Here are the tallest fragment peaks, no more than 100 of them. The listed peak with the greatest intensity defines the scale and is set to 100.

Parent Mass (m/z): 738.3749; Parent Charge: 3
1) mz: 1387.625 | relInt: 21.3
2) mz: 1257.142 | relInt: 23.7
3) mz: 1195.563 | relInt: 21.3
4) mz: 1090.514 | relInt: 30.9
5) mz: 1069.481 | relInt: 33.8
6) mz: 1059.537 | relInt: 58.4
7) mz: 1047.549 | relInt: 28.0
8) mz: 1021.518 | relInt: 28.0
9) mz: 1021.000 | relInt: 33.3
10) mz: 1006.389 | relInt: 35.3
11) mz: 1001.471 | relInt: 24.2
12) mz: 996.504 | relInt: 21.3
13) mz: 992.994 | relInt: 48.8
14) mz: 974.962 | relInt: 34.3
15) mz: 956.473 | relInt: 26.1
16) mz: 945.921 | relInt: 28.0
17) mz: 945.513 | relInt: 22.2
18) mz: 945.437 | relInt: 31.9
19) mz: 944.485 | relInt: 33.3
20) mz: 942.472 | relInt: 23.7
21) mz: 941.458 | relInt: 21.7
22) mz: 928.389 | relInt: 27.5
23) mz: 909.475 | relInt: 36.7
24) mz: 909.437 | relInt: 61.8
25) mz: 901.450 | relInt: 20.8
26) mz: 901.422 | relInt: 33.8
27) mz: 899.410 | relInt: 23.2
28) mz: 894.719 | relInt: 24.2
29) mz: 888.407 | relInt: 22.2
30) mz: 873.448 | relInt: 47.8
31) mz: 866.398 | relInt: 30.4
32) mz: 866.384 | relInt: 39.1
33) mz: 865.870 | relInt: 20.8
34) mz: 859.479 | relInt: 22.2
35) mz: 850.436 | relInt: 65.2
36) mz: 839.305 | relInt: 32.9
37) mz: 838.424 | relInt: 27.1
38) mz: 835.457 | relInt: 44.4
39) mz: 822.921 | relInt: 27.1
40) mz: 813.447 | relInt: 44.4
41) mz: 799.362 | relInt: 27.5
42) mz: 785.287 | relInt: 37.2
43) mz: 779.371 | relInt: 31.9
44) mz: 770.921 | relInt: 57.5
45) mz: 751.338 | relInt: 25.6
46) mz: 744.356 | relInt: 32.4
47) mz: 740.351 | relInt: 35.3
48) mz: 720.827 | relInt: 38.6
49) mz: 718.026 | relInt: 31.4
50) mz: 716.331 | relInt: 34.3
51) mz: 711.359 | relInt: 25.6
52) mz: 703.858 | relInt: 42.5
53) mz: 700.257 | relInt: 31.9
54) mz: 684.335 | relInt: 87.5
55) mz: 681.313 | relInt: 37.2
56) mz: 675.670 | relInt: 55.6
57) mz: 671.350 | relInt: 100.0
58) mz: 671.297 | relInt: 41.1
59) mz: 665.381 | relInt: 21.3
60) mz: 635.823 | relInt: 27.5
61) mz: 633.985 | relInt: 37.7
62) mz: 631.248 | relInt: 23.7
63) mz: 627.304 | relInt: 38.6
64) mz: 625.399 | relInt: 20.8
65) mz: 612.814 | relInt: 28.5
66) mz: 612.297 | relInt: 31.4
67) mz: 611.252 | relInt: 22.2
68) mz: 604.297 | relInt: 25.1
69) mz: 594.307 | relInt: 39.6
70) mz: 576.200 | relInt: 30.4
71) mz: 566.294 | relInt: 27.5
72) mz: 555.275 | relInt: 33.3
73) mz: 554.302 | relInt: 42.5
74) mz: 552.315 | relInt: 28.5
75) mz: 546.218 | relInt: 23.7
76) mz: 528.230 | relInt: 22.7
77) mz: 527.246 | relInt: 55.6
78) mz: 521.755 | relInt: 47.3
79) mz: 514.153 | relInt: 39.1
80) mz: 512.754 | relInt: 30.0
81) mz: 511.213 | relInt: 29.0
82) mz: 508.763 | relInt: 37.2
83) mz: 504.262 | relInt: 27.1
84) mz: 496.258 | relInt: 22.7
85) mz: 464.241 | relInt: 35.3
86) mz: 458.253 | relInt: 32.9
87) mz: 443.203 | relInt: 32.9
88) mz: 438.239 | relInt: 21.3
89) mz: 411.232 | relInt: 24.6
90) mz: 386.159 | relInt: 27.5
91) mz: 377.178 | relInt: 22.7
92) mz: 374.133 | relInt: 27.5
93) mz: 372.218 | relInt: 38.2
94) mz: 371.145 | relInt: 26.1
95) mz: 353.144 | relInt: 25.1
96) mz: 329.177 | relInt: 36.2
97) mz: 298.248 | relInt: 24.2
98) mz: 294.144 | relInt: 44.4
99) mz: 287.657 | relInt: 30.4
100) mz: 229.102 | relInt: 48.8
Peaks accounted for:
287.657 y4^2
671.350 y5 +P
873.448 y7 +TT
944.485 y8 +A
956.473 y16^2
552.315 b5
665.381 b6 +L
941.458 b8 +M(ox)E
521.755 b9^2 +T
464.241 y8-NH3^2
1047.549 y18-H2O^2
512.754 b9-H2O^2
ID: TSLHLLM(ox)ETLNATTPHYVR
Match confidence: 0.90
Chemical formula: C97H157N27O30S
Calculated monoisotopic mass: 2212.1310 Da
Error: -12.7 ppm
Matched intensity: 13%
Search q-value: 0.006
Source protein: Unconventional myosin-Vb (MYO5B, Q9ULV0)
Protein positions: 638-656
Species: Homo sapiens
Neutral mass: 2212.103 Da
Stretches of unproven order: T1-L3, H4-L5, M7-E8, L10-N11, H16-R19

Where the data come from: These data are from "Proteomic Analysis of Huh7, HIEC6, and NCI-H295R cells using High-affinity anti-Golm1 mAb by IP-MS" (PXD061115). Sample: Homo sapiens. Conditions of this sample: strain: NCI-H295R; treatment: control IgG pull-down; extract: immunoprecipitation. Proteolytic enzyme: trypsin. The instrument was Bruker Daltonics timsTOF series.